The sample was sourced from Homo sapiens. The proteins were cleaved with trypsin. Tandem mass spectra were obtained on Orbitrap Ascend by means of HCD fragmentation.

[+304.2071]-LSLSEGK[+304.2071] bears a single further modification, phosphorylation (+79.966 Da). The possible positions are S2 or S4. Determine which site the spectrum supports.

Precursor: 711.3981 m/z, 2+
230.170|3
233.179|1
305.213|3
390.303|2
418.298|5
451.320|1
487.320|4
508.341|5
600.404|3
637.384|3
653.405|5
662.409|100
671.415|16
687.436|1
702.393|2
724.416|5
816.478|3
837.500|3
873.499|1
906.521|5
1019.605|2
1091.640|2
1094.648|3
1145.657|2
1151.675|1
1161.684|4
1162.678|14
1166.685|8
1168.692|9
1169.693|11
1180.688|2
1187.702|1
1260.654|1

The modification lies on S2, hence [+304.2071]-LS[+79.9663]LSEGK[+304.2071]. S2, not S4, is consistent with y4+ at 724.416 and y5+ at 837.500.

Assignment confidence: secure, 99%
Peak labels:
662.409 precursor-H3PO4++
508.341 y2+
724.416 y4+
418.298 b1+
906.521 y6-H3PO4+
487.320 b2-H3PO4+
837.500 y5+
600.404 b3-H3PO4+
816.478 b5-H3PO4+
305.213 whole tag
637.384 y3+
702.393 precursor-H2O++
390.303 a1+
451.320 y1+
687.436 b4-H3PO4+
873.499 b6-H3PO4+